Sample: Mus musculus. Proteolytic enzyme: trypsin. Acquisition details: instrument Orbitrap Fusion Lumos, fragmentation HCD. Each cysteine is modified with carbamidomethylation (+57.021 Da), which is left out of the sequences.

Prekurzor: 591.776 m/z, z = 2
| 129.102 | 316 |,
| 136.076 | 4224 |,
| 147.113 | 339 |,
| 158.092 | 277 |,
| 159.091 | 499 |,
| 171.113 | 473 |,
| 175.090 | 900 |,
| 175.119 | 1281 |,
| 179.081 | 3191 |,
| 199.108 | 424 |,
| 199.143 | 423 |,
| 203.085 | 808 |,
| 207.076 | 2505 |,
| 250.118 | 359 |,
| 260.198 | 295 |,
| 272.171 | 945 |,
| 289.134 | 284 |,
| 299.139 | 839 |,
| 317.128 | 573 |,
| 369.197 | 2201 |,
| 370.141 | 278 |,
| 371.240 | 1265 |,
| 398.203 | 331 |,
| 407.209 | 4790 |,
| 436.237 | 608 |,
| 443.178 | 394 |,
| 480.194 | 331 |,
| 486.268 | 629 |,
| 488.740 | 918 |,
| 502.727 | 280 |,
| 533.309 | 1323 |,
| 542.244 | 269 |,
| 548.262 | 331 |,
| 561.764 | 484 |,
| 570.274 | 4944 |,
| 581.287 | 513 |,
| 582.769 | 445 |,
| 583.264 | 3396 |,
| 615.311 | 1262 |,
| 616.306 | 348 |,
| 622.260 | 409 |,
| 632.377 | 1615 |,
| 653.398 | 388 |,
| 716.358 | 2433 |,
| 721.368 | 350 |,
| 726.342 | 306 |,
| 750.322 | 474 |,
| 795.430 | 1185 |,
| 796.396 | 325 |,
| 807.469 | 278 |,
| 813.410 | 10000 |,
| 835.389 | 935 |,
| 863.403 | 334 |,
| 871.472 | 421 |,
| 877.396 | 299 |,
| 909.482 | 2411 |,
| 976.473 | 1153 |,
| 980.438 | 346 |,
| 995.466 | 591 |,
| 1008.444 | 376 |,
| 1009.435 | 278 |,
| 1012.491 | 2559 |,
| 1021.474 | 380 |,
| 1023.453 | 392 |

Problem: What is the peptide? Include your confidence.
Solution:
#1 (carb)-YYPTEDVPR, 90%

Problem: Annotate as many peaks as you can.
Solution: 136.076 -> Y immonium, 158.092 -> y1-NH3, 171.113 -> internal PT-CO, 175.119 -> y1, 179.081 -> a1, 199.108 -> internal PT, 207.076 -> b1, 272.171 -> y2, 370.141 -> b2, 371.240 -> y3, 398.203 -> y7-H2O²⁺, 407.209 -> y7²⁺, 443.178 -> internal PTED, 486.268 -> y4, 488.740 -> y8²⁺, 542.244 -> internal PTEDV, 582.769 -> prec-H2O²⁺, 583.264 -> prec-NH3²⁺, 615.311 -> y5, 716.358 -> y6, 813.410 -> y7, 976.473 -> y8